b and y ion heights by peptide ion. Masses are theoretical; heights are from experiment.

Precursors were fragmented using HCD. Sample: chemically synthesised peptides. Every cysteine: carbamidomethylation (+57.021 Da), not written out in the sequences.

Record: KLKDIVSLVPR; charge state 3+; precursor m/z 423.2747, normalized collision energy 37
175.119[0.19] y1
242.186[0.05] b2
243.158[0.01] b4++
272.172[0.42] y2
370.281[0.04] b3
371.240[0.27] y3
484.324[0.26] y4
485.308[0.10] b4
571.356[1.00] y5
598.392[0.08] b5
670.425[0.08] y6
697.461[0.01] b6
783.509[0.01] y7
784.493[0.02] b7
898.536[0.03] y8

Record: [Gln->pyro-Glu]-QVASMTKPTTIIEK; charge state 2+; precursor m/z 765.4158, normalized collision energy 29
147.113[0.58] y1
211.108[0.15] b2
276.155[0.46] y2
282.145[0.11] b3
369.177[0.38] b4
389.239[0.33] y3
500.217[0.08] b5
515.811[0.06] y9++
581.331[0.11] y10++
601.265[0.33] b6
624.847[0.19] y11++
660.366[0.14] y12++
729.360[0.09] b7
801.472[1.00] y7
929.567[0.30] y8
1028.508[0.14] b10
1030.614[0.43] y9
1141.592[0.21] b11
1161.655[0.07] y10
1254.676[0.08] b12

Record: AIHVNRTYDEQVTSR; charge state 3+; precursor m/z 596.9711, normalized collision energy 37
175.119[0.12] y1
185.128[0.03] b2
262.151[0.04] y2
322.187[0.21] b3
363.199[0.15] y3
396.727[0.01] b7++
421.256[0.02] b4
462.267[0.13] y4
535.773[0.02] b9++
590.326[0.14] y5
600.294[0.02] b10++
627.807[0.03] y10++
664.323[0.02] b11++
684.829[0.52] y11++
719.368[0.31] y6
734.363[1.00] y12++
802.892[0.64] y13++
834.395[0.10] y7
859.434[0.02] y14++
997.458[0.05] y8
1070.538[0.01] b9
1098.506[0.08] y9
1199.580[0.01] b10

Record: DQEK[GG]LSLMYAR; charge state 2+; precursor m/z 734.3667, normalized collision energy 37
175.119[0.27] y1
244.093[0.29] b2
246.156[0.11] y2
373.135[0.06] b3
409.219[0.17] y3
540.260[0.31] y4
653.344[0.19] y5
740.376[1.00] y6
853.460[0.87] y7
1095.598[0.24] y8
1224.641[0.19] y9

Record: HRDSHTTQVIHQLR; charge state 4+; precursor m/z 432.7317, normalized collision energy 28
175.119[0.17] y1
277.164[0.36] y4++
288.203[0.13] y2
317.146[0.21] b5++
333.706[0.06] y5++
367.670[0.11] b6++
409.194[0.51] b3
411.567[0.09] y10+++
416.262[0.55] y3
418.194[0.09] b7++
438.222[0.06] b11+++
440.577[0.47] y11+++
447.269[0.06] y7++
480.908[0.02] b12+++
482.223[0.70] b8++
496.226[0.06] b4
497.793[0.19] y8++
531.757[0.64] b9++
548.317[0.38] y9++
553.320[1.00] y4
588.299[0.15] b10++
633.285[0.11] b5
666.405[0.23] y5
765.473[0.11] y6
893.532[0.02] y7

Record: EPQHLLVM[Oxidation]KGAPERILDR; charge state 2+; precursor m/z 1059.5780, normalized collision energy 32
175.119[1.00] y1
605.304[0.08] b5
672.415[0.04] y5
718.388[0.08] b6
817.457[0.04] b7
882.501[0.08] y15++
946.530[0.08] y16++
972.522[0.12] b17++
995.057[0.56] y17++
1026.569[0.04] y9
1220.646[0.08] b11
1944.037[0.04] b17